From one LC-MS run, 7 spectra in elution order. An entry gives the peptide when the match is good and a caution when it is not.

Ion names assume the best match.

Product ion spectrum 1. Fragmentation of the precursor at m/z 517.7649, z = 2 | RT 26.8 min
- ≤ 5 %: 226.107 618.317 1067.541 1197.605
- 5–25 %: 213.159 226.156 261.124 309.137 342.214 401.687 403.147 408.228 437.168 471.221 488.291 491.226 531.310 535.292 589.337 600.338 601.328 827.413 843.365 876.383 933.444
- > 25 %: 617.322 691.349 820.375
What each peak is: -
Match: not identified
Measured neutral mass: 1033.515 Da

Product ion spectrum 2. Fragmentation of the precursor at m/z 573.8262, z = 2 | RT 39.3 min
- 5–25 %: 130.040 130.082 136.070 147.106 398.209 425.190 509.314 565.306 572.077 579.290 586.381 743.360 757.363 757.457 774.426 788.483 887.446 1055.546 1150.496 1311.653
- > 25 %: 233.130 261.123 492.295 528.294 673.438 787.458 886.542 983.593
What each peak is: 586.381: y5, 787.458: y7 +NS, 886.542: y8 +V, 983.593: y9 +P, 492.295: y9^2+, 261.123: b2 +YP, 887.446: b8, 233.130: a2, 565.306: precursor-17^2+
Match: YPVNSINVLK [possible]; or YPVNSVNILK [possible]
Measured neutral mass: 1145.638 Da

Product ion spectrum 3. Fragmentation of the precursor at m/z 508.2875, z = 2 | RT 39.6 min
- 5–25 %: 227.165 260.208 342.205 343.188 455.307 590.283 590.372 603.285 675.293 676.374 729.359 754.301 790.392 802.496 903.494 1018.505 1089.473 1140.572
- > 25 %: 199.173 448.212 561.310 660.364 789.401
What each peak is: 448.212: y4, 561.310: y5 +I, 660.364: y6 +V, 789.401: y7 +E, 342.205: LEV internal
Match: LLEVISGER [probable]
Calculated mass: 1014.5710 Da | Measured neutral mass: 1014.560 Da | Order taken from the database: S6-R9

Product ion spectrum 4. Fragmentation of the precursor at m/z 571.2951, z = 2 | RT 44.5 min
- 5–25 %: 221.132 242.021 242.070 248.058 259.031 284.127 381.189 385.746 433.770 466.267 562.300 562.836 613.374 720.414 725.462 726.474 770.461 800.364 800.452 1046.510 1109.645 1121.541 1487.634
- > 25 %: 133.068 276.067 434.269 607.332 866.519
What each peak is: -
Match: none found
Measured neutral mass: 1140.576 Da

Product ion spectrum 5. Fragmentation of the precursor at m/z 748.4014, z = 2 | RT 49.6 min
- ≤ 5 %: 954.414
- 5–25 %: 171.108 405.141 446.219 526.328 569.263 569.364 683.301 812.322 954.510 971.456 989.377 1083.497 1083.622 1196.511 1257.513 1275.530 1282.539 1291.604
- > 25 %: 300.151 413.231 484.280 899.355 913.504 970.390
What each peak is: -
Match: no confident match
Measured neutral mass: 1494.788 Da

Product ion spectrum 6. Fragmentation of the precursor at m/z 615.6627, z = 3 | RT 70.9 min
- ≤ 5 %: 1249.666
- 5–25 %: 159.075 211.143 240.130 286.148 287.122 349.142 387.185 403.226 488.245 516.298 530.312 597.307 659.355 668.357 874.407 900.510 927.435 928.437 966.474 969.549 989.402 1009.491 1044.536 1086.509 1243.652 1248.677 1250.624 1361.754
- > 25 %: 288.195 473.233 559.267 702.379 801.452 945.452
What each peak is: 288.195: y2 +LR, 403.226: y3 +D, 702.379: y5 +WL, 801.452: y6 +V, 900.510: y7 +V, 1248.677: y10 +YNA, 1361.754: y11 +L, 387.185: b4, 874.407: b8, 945.452: b9 +A, 1044.536: b10 +V, 240.130: b3-18, 927.435: b9-18, 928.437: b9-17, 488.245: PLYN internal
Match: VTGEPLYNAVVWLDLR [probable]
Calculated mass: 1843.9832 Da | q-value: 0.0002 | Measured neutral mass: 1843.966 Da | Order taken from the database: V1-E4, Y7-N8, W12-L13, L15-R16

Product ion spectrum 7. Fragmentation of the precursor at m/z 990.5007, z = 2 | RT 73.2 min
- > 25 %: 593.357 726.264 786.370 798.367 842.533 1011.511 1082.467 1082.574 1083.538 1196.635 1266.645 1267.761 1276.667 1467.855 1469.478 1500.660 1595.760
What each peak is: 1011.511: y9, 1082.574: y10 +A
Match: VPSTEAEALASSLMGLFEK [unlikely]
Measured neutral mass: 1978.987 Da

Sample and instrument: The protein sample was treated with trypsin for digestion.